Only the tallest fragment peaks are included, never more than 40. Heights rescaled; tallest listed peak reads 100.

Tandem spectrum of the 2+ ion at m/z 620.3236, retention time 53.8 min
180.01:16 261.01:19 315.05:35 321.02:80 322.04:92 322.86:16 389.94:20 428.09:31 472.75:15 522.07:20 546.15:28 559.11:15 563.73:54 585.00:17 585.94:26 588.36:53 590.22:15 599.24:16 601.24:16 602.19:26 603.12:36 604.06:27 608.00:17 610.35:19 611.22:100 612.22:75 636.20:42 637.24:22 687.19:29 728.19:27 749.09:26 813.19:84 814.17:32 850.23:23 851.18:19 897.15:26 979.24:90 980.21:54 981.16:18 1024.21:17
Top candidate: LM(+15.99)ETINSIFR [almost certain]
Formula: C54H90N14O17S; Calculated mass: 1238.6329 Da; Error: -0.2 ppm; Explained intensity: 42%; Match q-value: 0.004; Measured neutral mass: 1238.633 Da; Order not fixed by the main ion series: S7-I8, F9-R10
Explained peaks:
180.01 16 unknown
261.01 19 b2
315.05 35 unknown
321.02 80 unknown
322.04 92 y2
322.86 16 unknown
389.94 20 b3
428.09 31 unknown
472.75 15 unknown
522.07 20 y4
546.15 28 unknown
559.11 15 unknown
563.73 54 y9++
585.00 17 unknown
585.94 26 b5-H2O
588.36 53 unknown
590.22 15 unknown
599.24 16 unknown
601.24 16 unknown
602.19 26 unknown
603.12 36 unknown
604.06 27 unknown
608.00 17 unknown
610.35 19 unknown
611.22 100 prec-H2O++
612.22 75 unknown
636.20 42 y5
637.24 22 y5 13C
687.19 29 unknown
728.19 27 unknown
749.09 26 y6
813.19 84 unknown
814.17 32 unknown
850.23 23 y7
851.18 19 unknown
897.15 26 unknown
979.24 90 y8
980.21 54 y8 13C
981.16 18 unknown
1024.21 17 unknown

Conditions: Digestion of the proteins employed trypsin. How were the ions fragmented? By CID. Fragment tolerance: 0.5 m/z.